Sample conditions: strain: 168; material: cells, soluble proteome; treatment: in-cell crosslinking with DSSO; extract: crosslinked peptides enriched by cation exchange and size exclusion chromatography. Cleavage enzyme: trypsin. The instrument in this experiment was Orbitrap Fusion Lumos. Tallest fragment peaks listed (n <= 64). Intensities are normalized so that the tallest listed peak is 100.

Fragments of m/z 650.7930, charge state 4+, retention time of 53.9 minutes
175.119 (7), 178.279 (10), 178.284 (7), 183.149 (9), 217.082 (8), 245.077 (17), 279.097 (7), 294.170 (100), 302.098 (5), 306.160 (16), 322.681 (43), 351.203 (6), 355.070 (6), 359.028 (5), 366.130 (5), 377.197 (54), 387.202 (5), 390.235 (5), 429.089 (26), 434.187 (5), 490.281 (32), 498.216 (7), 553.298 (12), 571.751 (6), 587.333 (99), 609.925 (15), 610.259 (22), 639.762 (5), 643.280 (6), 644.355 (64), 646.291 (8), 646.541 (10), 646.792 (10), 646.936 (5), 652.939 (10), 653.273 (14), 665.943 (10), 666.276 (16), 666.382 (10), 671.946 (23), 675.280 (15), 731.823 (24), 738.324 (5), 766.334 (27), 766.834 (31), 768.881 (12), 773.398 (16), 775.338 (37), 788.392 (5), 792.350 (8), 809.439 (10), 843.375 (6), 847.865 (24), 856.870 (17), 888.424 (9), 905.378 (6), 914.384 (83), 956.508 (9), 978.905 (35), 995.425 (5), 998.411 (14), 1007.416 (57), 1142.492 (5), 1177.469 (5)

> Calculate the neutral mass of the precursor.
2599.143 Da, where the mass equals 4 times (m/z − 1.00728).

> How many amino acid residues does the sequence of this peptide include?
It has 23 residues.

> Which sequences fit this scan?
DENEGQHMVHTALSYDEGPIAMR
Chance of being right: 99%

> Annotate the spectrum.
175.119: y1
306.160: y2
377.197: y3
490.281: y4
587.333: y5
294.170: y5^2
644.355: y6
322.681: y6^2
773.398: y7
387.202: y7^2
888.424: y8
245.077: b2
1177.469: b10
639.762: b11^2
675.280: b12^2
731.823: b13^2
775.338: b14^2
856.870: b15^2
914.384: b16^2
609.925: b16^3
978.905: b17^2
652.939: b17^3
1007.416: b18^2
671.946: b18^3
666.276: b12-H2O^2
766.334: b14-H2O^2
847.865: b15-H2O^2
905.378: b16-H2O^2
998.411: b18-H2O^2
217.082: a2
646.291: precursor-H2O^4
646.541: precursor-NH3^4
279.097: internal-YD
302.098: internal-DEG
366.130: internal-SYD
610.259: b16^3 13C
646.792: precursor-NH3^4 13C
653.273: b17^3 13C
766.834: b14-H2O^2 13C

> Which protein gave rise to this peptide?
1-deoxy-D-xylulose-5-phosphate synthase (dxs, P54523), residues 450 to 472.

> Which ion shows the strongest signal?
m/z 294.170 represents y5^2, namely the last 5 residues (PIAMR), charge 2+.